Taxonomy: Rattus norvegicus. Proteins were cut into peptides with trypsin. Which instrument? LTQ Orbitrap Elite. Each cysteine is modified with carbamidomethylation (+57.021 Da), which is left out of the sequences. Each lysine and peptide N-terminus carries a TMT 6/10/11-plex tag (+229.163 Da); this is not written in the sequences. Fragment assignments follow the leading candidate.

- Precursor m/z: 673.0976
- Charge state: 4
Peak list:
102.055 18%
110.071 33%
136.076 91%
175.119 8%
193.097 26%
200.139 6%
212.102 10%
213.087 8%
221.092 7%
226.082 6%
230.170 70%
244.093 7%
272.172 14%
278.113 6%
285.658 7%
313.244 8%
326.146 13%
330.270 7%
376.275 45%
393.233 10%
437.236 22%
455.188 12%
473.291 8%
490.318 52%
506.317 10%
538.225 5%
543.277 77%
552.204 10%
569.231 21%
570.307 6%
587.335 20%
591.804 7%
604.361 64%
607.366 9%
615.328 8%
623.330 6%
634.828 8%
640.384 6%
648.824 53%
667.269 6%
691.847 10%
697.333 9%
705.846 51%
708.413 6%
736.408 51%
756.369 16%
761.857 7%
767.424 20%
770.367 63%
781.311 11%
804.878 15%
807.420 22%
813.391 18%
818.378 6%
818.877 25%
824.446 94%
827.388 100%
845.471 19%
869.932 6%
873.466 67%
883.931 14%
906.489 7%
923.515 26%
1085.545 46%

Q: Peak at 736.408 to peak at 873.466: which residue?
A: Peak-to-peak difference 137.058; matches histidine (H), residue mass 137.059.

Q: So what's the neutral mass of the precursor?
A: 2688.361 Da, from (m/z − 1.00728) × 4.

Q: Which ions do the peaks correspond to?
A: 376.28 (y1 +K); 490.32 (y2 +N); 604.36 (y3 +N); 767.42 (y4 +Y); 824.45 (y5 +G); 923.52 (y6 +V); 393.23 (b1 +Y); 506.32 (b2 +L); 607.37 (b3 +T); 736.41 (b4 +E); 873.47 (b5 +H); 437.24 (b5²⁺); 1085.55 (b7 +PD); 543.28 (b7²⁺); 591.80 (b8²⁺ +P); 648.82 (b9²⁺ +N); 705.85 (b10²⁺ +N); 770.37 (b11²⁺ +E); 827.39 (b12²⁺ +N); 883.93 (b13²⁺ +I); 473.29 (y2-NH3); 587.34 (y3-NH3); 807.42 (y5-NH3); 906.49 (y6-NH3); 697.33 (b10-NH3²⁺); 761.86 (b11-NH3²⁺); 818.38 (b12-H2O²⁺); 818.88 (b12-NH3²⁺); 708.41 (a4); 845.47 (a5); 193.10 (internal-GY-CO); 212.10 (internal-PN); 213.09 (internal-PD); 221.09 (internal-GY); 226.08 (internal-NE-H2O); 244.09 (internal-NE); 278.11 (internal-YN); 326.15 (internal-PNN); 455.19 (internal-PNNE); 538.23 (internal-PDPNN); 569.23 (internal-PNNEN); 667.27 (internal-PDPNNE); 102.06 (imm(E)); 110.07 (imm(H)); 136.08 (imm(Y)); 230.17 (intact tag)

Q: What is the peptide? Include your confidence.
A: YLTEHPDPNNENIVGYNNK
P(correct): 99%

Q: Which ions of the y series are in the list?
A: y1, y2, y3, y4, y5 and y6.